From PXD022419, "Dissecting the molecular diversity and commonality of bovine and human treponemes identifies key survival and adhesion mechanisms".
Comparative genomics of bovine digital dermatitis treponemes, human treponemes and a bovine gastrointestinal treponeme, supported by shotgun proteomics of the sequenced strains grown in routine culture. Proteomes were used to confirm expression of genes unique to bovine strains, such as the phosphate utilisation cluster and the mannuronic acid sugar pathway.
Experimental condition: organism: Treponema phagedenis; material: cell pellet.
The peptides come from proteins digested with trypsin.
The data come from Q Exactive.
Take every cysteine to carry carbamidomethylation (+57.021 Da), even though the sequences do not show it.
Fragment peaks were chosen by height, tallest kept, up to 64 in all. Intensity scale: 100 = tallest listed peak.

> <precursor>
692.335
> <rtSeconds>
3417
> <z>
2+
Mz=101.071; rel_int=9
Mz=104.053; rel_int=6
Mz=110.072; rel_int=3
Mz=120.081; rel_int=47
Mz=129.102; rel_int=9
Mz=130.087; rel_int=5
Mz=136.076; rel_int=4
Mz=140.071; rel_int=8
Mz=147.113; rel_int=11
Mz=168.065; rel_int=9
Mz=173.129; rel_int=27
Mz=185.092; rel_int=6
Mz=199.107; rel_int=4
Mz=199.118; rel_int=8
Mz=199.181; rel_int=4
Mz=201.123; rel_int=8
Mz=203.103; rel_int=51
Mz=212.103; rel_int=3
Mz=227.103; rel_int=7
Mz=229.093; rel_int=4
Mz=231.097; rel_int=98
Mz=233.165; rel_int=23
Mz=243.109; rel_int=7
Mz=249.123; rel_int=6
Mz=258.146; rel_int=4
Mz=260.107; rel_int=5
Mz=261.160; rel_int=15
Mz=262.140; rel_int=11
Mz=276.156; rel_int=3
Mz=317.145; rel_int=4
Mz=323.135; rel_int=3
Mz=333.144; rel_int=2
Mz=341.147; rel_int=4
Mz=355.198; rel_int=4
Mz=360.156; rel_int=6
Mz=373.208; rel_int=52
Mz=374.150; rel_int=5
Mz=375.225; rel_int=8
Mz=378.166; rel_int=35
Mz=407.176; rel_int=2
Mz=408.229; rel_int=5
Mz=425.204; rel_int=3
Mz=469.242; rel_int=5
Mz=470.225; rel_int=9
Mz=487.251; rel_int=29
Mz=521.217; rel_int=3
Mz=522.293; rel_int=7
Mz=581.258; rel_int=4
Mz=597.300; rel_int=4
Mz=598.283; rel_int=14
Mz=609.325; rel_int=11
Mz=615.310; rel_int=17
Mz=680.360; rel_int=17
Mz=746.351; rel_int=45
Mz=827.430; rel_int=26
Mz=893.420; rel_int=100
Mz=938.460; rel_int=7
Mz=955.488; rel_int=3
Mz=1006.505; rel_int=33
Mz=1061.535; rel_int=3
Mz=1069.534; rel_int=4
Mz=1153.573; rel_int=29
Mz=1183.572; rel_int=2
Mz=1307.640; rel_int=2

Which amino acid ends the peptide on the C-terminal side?
That is lysine (K).

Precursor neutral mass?
1382.655 Da, which is the difference m/z − 1.00728 multiplied by 2.

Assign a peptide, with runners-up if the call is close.
TEFLFMQNPEK (99%)

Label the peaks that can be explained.
imm. Q: 101.07
imm. M: 104.05
imm. F: 120.08
y1-H2O: 129.10
y1-NH3: 130.09
y1: 147.11
int(PE-CO): 199.11
a2: 203.10
int(NP): 212.10
int(PE): 227.10
b2: 231.10
int(FL-CO): 233.17
int(QN): 243.11
y2-H2O: 258.15
int(MQ): 260.11
int(FL): 261.16
y2: 276.16
int(NPE-H2O): 323.14
int(NPE): 341.15
y3-H2O: 355.20
b3-H2O: 360.16
y3: 373.21
int(MQN): 374.15
b3: 378.17
int(FMQ): 407.18
int(FLF): 408.23
y4-H2O: 469.24
y4-NH3: 470.23
y4: 487.25
int(FMQN): 521.22
y5-H2O: 597.30
y5-NH3: 598.28
y5: 615.31
y6: 746.35
y7: 893.42
y8: 1006.51
y9: 1153.57
Probably co-isolated: SLNNQFASFIDK, charge 2, m/z 692.35; its peaks: b2 201.12, y2 262.14, y3 375.23, y4 522.29, y5 609.33, y6 680.36, y7 827.43, y8 955.49, y9 1069.53, y10 1183.57